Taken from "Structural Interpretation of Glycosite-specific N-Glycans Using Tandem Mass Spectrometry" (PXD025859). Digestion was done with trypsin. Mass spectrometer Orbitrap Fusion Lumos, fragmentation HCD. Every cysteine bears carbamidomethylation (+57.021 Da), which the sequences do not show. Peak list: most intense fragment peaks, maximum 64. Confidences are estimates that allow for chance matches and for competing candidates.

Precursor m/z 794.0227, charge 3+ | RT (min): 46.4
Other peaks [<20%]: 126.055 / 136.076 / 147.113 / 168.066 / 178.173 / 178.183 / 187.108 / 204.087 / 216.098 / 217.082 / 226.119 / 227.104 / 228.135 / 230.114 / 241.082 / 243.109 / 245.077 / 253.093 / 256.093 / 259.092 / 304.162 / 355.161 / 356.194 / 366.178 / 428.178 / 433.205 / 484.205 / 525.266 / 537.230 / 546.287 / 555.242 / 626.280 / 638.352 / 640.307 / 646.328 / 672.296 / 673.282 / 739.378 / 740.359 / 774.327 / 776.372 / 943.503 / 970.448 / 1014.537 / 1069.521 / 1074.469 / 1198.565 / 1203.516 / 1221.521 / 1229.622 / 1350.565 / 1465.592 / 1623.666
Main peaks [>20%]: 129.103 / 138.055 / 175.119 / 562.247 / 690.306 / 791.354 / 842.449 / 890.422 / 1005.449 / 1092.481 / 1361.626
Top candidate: LNQSGASVGTDEESDVTQEEER (0.99)
PTMs: none | Theoretical neutral mass: 2379.0310 Da | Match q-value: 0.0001 | Species: Mus musculus
Identified fragments: 791.354 = y6; 1092.481 = y9; 890.422 = y7; 562.247 = y4; 1005.449 = y8; 690.306 = y5; 175.119 = y1; 1221.521 = y10; 304.162 = y2; 433.205 = y3; 245.077 = int(DE); 217.082 = int(TD); 740.359 = b8-NH3; 228.135 = b2; 216.098 = int(QS); 241.082 = int(EE-H2O); 1350.565 = y11; 356.194 = b3; 673.282 = y5-NH3; 739.378 = b8-H2O; 259.092 = int(EE); 672.296 = y5-H2O; 187.108 = int(SV); 243.109 = int(NQ); 1074.469 = y9-H2O; 640.307 = b7-H2O; 1623.666 = y14; 774.327 = y6-NH3; 230.114 = int(TQ); 1465.592 = y12; 1203.516 = y10-H2O
Probable co-eluting peptide: LPSPTAAPQQSASQATPVTQGQGR, 3+, precursor 793.41. Ions: 638.352 = b7; 646.328 = y6; 842.449 = y8; 943.503 = y9; 1014.537 = y10; 1229.622 = y12